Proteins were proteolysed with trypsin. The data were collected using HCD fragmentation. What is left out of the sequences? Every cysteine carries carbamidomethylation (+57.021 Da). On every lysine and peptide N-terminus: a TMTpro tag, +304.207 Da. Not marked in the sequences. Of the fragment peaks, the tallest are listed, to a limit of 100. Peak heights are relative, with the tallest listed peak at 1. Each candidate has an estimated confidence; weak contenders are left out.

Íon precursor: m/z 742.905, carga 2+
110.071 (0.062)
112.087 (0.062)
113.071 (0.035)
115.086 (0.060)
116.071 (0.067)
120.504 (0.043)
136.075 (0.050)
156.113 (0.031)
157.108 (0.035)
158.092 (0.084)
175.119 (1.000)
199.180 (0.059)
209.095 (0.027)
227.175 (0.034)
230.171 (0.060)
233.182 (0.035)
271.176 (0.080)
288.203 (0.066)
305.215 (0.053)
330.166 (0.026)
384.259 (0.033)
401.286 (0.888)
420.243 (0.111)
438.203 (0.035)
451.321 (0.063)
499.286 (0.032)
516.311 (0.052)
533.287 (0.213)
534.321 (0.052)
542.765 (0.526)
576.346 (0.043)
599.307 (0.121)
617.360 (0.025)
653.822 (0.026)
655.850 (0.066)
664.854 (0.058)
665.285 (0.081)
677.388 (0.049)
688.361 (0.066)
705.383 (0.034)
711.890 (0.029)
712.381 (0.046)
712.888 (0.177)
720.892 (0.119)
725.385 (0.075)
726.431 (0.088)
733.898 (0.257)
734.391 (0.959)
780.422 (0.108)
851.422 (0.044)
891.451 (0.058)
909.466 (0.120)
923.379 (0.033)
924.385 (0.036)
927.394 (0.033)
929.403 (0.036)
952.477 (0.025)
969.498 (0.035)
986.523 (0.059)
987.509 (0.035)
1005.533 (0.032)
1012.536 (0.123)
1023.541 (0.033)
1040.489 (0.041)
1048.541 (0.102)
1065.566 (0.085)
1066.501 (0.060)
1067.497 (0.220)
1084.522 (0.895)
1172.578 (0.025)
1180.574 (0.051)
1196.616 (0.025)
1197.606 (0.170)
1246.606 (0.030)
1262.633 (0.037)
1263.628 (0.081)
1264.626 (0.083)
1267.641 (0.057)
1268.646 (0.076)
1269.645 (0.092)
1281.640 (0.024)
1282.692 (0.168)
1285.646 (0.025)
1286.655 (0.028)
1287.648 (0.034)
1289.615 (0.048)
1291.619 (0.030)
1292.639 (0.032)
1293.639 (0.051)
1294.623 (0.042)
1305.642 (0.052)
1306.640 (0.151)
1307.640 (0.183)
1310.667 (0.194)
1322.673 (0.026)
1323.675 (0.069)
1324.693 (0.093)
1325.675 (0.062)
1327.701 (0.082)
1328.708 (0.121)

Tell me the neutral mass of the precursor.
The value is 1483.795 Da, the product of (m/z − 1.00728) and 2.

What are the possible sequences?
#1 DREYTDIIR 99%

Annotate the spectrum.
175.119 y1+, 734.391 precursor-NH3++, 1084.522 b6+, 401.286 y3+, 542.765 b6++, 733.898 precursor-H2O++, 1067.497 b6-NH3+, 533.287 y8++, 1197.606 b7+, 599.307 b7++, 909.466 y7+, 420.243 b1+, 780.422 y6+, 1048.541 y8-NH3+, 1065.566 y8+, 158.092 y1-NH3+, 271.176 y2-NH3+, 688.361 b3-NH3+, 288.203 y2+, 655.850 b8++, 112.087 immonium R-NH3, 1066.501 b6-H2O+, 199.180 int(II-CO), 891.451 y7-H2O+, 305.215 tag ion, 516.311 y4+, 1180.574 b7-NH3+, 136.075 immonium Y, 677.388 a3+, 851.422 b4-NH3+, 576.346 b2+, 157.108 y1-H2O+, 969.498 b5+, 705.383 b3+, 227.175 int(II), 384.259 y3-NH3+, 499.286 y4-NH3+, 330.166 int(TDI), 617.360 y5+